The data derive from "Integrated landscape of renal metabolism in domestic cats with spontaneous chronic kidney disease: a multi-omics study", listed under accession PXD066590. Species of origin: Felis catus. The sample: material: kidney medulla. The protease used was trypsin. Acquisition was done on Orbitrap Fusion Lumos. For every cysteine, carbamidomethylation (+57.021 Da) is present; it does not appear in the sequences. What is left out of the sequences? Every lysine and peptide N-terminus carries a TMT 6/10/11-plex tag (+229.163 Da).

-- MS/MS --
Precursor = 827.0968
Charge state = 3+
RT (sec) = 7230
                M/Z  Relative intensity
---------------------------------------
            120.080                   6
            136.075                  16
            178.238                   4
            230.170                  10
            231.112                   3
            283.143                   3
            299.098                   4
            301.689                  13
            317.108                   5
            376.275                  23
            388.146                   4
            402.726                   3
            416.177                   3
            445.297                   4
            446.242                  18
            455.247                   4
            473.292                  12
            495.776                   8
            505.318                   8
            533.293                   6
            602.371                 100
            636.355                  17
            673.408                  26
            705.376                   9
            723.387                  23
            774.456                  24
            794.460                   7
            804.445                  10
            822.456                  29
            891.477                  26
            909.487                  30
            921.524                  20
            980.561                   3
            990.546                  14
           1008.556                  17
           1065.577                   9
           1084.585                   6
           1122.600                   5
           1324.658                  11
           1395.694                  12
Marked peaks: 120.080 Imm-F | 136.075 Imm-Y | 230.170 intact tag | 301.689 y3 2+ | 317.108 int. GGSD | 376.275 y1 | 445.297 a3 | 473.292 b3 | 505.318 y2 | 602.371 y3 | 636.355 b4 | 673.408 y4 | 705.376 b5-H2O | 723.387 b5 | 774.456 y5 | 794.460 a6 | 804.445 b6-H2O | 822.456 b6 | 891.477 b7-H2O | 909.487 b7 | 921.524 y6 | 980.561 a8 | 990.546 b8-H2O | 1008.556 b8 | 1065.577 b9 | 1084.585 y7 | 1122.600 b10 | 1324.658 b12 | 1395.694 b13
First choice: SGVYSVSVGGSDAYFTAPEK
Conf.: 0.99
PTMs: only the fixed ones
Formula: C106[13C]8H173N23[15N]2O36
Calculated mass: 2478.2684 Da
Precursor mass error: +0.1 ppm
Explained intensity: 89%
Bond coverage: 16 of 19
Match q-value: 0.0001
Taxon: Felis catus
Order not fixed by the main ion series: S1-V3, S11-D12